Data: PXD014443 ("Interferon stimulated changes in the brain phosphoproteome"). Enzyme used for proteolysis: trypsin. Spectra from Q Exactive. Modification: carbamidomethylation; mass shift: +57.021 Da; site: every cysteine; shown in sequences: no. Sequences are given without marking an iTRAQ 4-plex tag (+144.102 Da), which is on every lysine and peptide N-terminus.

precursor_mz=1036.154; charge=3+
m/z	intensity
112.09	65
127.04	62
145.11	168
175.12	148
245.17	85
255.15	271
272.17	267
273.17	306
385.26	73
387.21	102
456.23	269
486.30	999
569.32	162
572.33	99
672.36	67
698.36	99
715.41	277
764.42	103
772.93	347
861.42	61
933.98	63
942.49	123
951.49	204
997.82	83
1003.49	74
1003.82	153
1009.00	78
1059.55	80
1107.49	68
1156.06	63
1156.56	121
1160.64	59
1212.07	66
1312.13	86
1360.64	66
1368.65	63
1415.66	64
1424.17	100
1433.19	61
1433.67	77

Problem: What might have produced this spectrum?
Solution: QNS(+79.97)LEYMDQNDDRLKSEADTLPR - very high, 99%

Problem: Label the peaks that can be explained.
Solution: y4 (486.30); y12++ (772.93); b1 (273.17); y11++ (715.41); y2-NH3 (255.15); b3-H3PO4 (456.23); y2 (272.17); y15++ (951.49); tag ion (145.11); b4-H3PO4 (569.32); precursor-H3PO4+++ isotope (1003.82); y1 (175.12); y15-H2O++ (942.49); y18++ isotope (1156.56); y12-NH3++ (764.42); b2 (387.21); b5-H3PO4 (698.36); a1 (245.17); y16++ (1009.00); precursor-H3PO4+++ (1003.49); y3 (385.26); b8-H3PO4 (1107.49); y6 (672.36); y19-NH3++ (1212.07); imm(R-NH3) (112.09); y18++ (1156.06); y22-H3PO4++ (1368.65); b6-H3PO4 (861.42); y9 (1160.64)

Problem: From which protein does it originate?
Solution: Hepatic and glial cell adhesion molecule (Hepacam, Q640R3), residues 278 to 300.

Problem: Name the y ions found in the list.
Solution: y1, y2, y3, y4, y6, y9, y11, y12, y15, y16 and y18.

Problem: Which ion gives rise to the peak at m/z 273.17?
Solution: Peak m/z 273.17 -> b1: the first residue (Q), charge 1+.